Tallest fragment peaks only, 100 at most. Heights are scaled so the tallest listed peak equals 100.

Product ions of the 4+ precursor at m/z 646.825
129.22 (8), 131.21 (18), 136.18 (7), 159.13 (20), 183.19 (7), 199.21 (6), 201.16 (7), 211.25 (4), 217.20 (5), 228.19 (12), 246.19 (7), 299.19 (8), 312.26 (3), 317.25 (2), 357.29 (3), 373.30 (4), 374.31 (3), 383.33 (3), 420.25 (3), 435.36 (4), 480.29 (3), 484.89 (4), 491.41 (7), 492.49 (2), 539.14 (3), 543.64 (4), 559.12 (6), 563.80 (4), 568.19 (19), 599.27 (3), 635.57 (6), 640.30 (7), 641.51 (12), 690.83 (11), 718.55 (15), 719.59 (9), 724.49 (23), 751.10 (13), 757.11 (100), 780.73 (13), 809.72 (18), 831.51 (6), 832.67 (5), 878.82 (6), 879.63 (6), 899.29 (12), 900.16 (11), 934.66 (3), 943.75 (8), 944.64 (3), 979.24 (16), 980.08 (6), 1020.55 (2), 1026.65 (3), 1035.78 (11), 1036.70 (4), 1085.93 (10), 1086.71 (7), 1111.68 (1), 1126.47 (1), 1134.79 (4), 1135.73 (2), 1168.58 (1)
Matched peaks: 420.25: y4 | 491.41: y5 | 718.55: y7 | 831.51: y8 | 484.89: y9++ | 635.57: y12++ | 943.75: y17++ | 979.24: y18++ | 1035.78: y19++ | 1085.93: y20++ | 724.49: y20+++ | 1134.79: y21++ | 757.11: y21+++ | 780.73: y22+++ | 159.13: b2 | 246.19: b3 | 317.25: b4 | 228.19: b3-H2O | 299.19: b4-H2O | 131.21: a2 | 690.83: y19+++ or y13-H2O++ | 492.49: y5 13C | 719.59: y7 13C
Best candidate: SASAPTLAETEKETAEHLNLAGTSR
Assignment confidence: 99%
Other candidates: none close
Calculated monoisotopic mass: 2583.2776 Da | Share of listed intensity explained: 58% | Backbone bonds with an ion: 13 of 24 | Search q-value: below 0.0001 | Source protein: PTPRF interacting protein, binding protein 1 (liprin beta 1) (Ppfibp1, F6YZ95) | Location: 97-121

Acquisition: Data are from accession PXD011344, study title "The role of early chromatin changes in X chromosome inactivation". The sample was obtained from Mus musculus. Sample conditions: strain: TX1072 female embryonic stem cell line or derived clone; material: embryonic stem cell nuclear extract; extract: anti-FLAG immunoprecipitation, on-bead digest. Enzyme used for proteolysis: trypsin. Fragmentation: HCD; instrument: Orbitrap Fusion. The fragment scans are low resolution (about ±0.5 m/z).